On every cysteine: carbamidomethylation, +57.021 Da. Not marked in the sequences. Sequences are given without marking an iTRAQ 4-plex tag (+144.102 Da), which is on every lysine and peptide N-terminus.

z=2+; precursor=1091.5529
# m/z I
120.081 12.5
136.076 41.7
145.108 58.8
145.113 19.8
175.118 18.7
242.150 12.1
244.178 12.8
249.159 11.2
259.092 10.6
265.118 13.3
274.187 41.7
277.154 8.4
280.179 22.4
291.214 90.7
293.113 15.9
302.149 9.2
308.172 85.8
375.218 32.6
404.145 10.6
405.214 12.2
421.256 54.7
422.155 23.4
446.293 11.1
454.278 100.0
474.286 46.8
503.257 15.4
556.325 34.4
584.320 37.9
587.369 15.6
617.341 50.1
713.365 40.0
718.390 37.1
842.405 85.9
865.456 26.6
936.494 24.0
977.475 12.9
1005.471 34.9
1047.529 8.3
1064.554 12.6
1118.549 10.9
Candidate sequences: {"YLYEEYLQAFTYYK": "very strong, 99%"}
Formula: C102[13C]6H148N18[15N]2O28 | Matched intensity: 85% | Bond coverage: 13 of 13 | Source protein: ATP-binding cassette sub-family D member 3 (Abcd3, P55096) | Location: 161-174 | Protein's organism: Mus musculus | Observed mass: 2181.091 Da | Order not fixed by the main ion series: none
Interpreted peaks: y1 (291.214) | y2 (454.278) | y3 (617.341) | y4 (718.390) | y5 (865.456) | y6 (936.494) | y7 (1064.554) | b1 (308.172) | b2 (421.256) | b3 (584.320) | b4 (713.365) | b5 (842.405) | b6 (1005.471) | b7 (1118.549) | y1-NH3 (274.187) | y7-NH3 (1047.529) | a1 (280.179) | a3 (556.325) | a6 (977.475) | int(LQ) (242.150) | int(LY-CO) (249.159) | int(EE) (259.092) | int(TY) (265.118) | int(LY) (277.154) | int(YE) (293.113) | int(YEE-H2O) (404.145) | int(YLQ) (405.214) | int(YEE) (422.155) | imm(F) (120.081) | imm(Y) (136.076) | intact tag (145.108)

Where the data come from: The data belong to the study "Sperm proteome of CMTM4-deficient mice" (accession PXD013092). The biological material was derived from Mus musculus. Sample details: material: sperm; itraq mix: Cmtm4 knockout and wild type. Cleaved with trypsin. Measurements were performed with Q Exactive as the instrument.